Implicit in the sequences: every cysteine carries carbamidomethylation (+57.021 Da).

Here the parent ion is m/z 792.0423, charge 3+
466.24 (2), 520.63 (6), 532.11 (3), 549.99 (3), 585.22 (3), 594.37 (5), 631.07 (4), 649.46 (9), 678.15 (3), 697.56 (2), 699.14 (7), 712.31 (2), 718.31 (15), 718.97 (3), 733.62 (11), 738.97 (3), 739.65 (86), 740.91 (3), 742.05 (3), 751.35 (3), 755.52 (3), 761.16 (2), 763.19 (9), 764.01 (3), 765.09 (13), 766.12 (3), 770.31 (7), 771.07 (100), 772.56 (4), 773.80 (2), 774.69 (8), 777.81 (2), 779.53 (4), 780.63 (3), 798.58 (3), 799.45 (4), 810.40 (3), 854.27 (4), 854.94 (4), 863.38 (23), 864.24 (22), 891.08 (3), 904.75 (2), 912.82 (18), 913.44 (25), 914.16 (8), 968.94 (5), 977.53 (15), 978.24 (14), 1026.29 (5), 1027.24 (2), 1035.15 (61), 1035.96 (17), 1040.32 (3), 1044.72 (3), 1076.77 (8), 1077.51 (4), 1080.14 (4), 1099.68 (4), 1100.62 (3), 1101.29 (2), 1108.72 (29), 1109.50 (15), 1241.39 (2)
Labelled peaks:
466.24  y3
594.37  y4
649.46  y10^2+ or b6
718.31  b13^2+
739.65  y18^3+
755.52  y12^2+
763.19  y19^3+
810.40  y6
863.38  y14^2+
891.08  b16^2+
913.44  y15^2+
977.53  y16^2+
1035.15  y17^2+
1077.51  b10
1108.72  y18^2+
Suggested sequence: SAM[Oxidation]DEVESLVKETETDKYQR, 99%
Monoisotopic mass: 2373.1006 Da; Error: +1.9 ppm; Share of listed intensity explained: 45%; Bonds covered: 12 of 19; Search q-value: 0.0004; Protein match: DEAD-box ATP-dependent RNA helicase CshA (cshA, A0A2T5IF61); Residues: 380-399; Taxon: Trichococcus patagoniensis; Neutral mass: 2373.105 Da; Order not fixed by the main ion series: E7-S8, L9-V10, K11-T13, T15-D16, Y18-R20

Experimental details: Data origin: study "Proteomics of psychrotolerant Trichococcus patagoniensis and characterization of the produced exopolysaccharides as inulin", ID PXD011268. The origin of the sample is Trichococcus patagoniensis. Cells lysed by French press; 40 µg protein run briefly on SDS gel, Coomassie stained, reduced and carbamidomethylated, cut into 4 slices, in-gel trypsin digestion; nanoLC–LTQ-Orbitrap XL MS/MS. Sample details: strain: DSM 18806T; material: cells; treatment: growth at 30 °C; extract: French press lysate, in-gel tryptic digest; fraction: gel slice b. The digesting enzyme was trypsin. The data were collected using CID fragmentation. Fragments were measured at unit resolution, so match them within 0.5 m/z.